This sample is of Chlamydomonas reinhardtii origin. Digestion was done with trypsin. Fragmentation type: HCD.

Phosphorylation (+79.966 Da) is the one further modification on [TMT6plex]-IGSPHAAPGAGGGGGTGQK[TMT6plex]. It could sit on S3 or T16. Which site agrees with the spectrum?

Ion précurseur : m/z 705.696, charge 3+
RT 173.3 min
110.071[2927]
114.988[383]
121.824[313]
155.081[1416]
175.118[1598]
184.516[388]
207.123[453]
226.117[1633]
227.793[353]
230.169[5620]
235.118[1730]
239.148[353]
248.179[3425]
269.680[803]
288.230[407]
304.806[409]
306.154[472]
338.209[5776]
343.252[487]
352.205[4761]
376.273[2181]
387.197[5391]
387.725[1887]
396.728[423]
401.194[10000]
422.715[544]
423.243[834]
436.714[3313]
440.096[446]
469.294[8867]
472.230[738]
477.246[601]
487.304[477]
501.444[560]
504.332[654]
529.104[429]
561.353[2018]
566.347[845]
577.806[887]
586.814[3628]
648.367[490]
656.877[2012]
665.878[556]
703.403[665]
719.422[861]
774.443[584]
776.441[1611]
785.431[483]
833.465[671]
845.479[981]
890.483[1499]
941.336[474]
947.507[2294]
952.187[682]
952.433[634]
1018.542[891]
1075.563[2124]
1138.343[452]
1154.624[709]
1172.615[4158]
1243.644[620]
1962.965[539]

It is S3, and not T16, that fits b5²⁺ at 401.194, y12²⁺ at 586.814 and y12 at 1172.615. S3 bears the modification, and the peptide is [TMT6plex]-IGS[Phospho]PHAAPGAGGGGGTGQK[TMT6plex].

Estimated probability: 99%
Fragment assignments:
* 110.07 = imm H
* 155.08 = PG internal
* 207.12 = PH-CO internal
* 226.12 = APG internal
* 230.17 = tag ion
* 235.12 = PH internal
* 306.15 = PHA internal
* 343.25 = b1
* 352.21 = b5-H3PO4²⁺
* 376.27 = y1
* 387.73 = b6-H3PO4²⁺
* 401.19 = b5²⁺
* 423.24 = b7-H3PO4²⁺
* 436.71 = b6²⁺
* 469.29 = b3-H3PO4
* 472.23 = b7²⁺
* 487.30 = y2-NH3
* 504.33 = y2
* 561.35 = y3
* 566.35 = b4-H3PO4
* 577.81 = y12-H2O²⁺
* 586.81 = y12²⁺
* 703.40 = b5-H3PO4
* 719.42 = y5
* 774.44 = b6-H3PO4
* 776.44 = y6
* 833.47 = y7
* 845.48 = b7-H3PO4
* 890.48 = y8
* 947.51 = y9
* 1018.54 = y10
* 1075.56 = y11
* 1172.62 = y12
* 1243.64 = y13